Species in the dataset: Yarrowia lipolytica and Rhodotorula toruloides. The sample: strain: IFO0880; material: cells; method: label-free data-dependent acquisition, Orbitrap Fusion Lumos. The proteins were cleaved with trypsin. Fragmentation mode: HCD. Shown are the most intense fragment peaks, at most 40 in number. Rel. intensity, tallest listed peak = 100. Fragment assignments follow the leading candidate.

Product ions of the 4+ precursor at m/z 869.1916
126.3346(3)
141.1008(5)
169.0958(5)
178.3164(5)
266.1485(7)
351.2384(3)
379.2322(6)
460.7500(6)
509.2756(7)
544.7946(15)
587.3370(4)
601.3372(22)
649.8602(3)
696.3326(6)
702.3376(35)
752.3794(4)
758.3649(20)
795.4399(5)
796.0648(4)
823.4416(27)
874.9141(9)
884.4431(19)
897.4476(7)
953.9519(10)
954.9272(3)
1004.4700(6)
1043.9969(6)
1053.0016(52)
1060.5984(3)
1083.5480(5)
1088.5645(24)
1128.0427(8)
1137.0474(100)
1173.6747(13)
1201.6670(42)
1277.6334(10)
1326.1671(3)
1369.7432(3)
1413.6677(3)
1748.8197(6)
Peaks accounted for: y23++ at 1137.05 | y21++ at 1053.00 | b13 at 1201.67 | y21+++ at 702.34 | b9 at 823.44 | b13++ at 601.34 | y23+++ at 758.36 | y27+++ at 884.44 | b12++ at 544.79 | a13 at 1173.67 | y19++ at 953.95 | y26++ at 1277.63 | y17++ at 874.91 | y23-H2O++ at 1128.04 | int APP at 266.15 | b11++ at 509.28 | y9 at 897.45 | b10++ at 460.75 | y21-H2O++ at 1044.00 | y20++ at 1004.47 | int PPAI at 379.23 | y17 at 1748.82 | int AP at 169.10 | a9 at 795.44 | int AP-CO at 141.10 | y11 at 1083.55 | y24+++ at 796.06 | y14 at 1413.67 | b15 at 1369.74 | y27++ at 1326.17 | b14++ at 649.86
First choice: VARPPGSSAPPAIPAPTGTPTHSQDSVSSTTSSLSK, 90%
Calculated monoisotopic mass: 3472.7434 Da
Cleavages seen: 13 of 35
Protein: ubiquitinyl hydrolase 1 (FGENESH: predicted gene_3.166, A0A0K3C824)
Position in protein: 503-538
Taxon: Rhodotorula toruloides
Precursor neutral mass: 3472.737 Da